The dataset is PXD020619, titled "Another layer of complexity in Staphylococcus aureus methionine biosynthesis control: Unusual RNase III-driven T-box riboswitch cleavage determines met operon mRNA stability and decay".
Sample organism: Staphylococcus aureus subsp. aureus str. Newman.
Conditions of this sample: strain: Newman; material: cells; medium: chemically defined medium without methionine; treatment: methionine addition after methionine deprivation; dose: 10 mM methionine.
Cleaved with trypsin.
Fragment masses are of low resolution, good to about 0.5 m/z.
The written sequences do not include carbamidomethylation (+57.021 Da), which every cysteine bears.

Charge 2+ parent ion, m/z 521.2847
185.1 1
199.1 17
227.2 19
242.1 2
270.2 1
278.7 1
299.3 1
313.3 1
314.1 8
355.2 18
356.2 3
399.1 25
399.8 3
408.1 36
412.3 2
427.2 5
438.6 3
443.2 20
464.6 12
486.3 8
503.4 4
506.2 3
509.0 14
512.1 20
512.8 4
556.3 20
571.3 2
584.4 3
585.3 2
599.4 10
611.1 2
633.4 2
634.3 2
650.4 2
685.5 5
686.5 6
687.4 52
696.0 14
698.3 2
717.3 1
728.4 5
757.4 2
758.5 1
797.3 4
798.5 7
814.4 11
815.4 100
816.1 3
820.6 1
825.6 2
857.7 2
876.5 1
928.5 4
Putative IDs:
#1 IIQMLEER[+10.0083] (confidence 99%)
Formula: C38[13C]6H78N8[15N]4O14S
Share of listed intensity explained: 75%
Cleavages seen: 6 of 7
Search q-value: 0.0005
From protein: Global transcriptional regulator CodY (codY, A6QGF5)
Residues: 62-69
Protein's organism: Staphylococcus aureus
Precursor neutral mass: 1040.555 Da
Order taken from the database: E7-R8
Peak assignments:
y6 815.4
y5 687.4
y6 2+ 408.1
y6-H2O 2+ 399.1
y4 556.3
parent-H2O 2+ 512.1
y3 443.2
b2 227.2
b3 355.2
a2 199.1
y7 2+ 464.6
b5 599.4
y2 314.1
b4 486.3
b6 728.4
y7 928.5
b3 M+1 356.2